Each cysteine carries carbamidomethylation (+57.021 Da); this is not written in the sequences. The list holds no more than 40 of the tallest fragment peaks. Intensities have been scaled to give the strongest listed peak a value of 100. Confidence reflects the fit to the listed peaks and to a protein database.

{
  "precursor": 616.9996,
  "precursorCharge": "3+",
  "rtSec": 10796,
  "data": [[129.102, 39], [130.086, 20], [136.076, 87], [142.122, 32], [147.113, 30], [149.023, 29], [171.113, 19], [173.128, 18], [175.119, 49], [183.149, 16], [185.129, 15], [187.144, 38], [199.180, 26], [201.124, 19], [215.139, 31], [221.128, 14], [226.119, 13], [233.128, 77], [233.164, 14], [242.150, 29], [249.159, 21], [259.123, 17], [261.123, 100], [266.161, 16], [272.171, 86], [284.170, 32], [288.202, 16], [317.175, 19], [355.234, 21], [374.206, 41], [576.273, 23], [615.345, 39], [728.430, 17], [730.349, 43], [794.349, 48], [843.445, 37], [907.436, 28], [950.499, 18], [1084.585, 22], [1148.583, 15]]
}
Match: LTPYILGALIAM[+15.9949]YEHK (probable, 90%)
Calculated monoisotopic mass: 1847.9855 Da
Cleavages seen: 7 of 15
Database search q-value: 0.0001
Source protein: Glucose-6-phosphate isomerase (G4VPH5)
Position in protein: 473-488
Species: Schistosoma mansoni
Precursor neutral mass: 1847.977 Da
Order not fixed by the main ion series: L1-T2, P3-L6, G7-L9, A11-M12, Y13-E14
Matched peaks: 147.113 y1 | 284.170 y2 | 576.273 y4 | 794.349 y6 | 907.436 y7 | 1148.583 y10 | 215.139 b2 | 129.102 y1-H2O | 130.086 y1-NH3 | 266.161 y2-H2O | 730.349 y6-CH4SO | 187.144 a2 | 242.150 internal LGA | 355.234 internal ILGA | 374.206 internal PYI | 136.076 Y immonium

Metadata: Species of origin: Schistosoma mansoni. The sample: material: male head; time: adult, 45 days after mouse infection; sex: male. The peptides come from proteins digested with trypsin.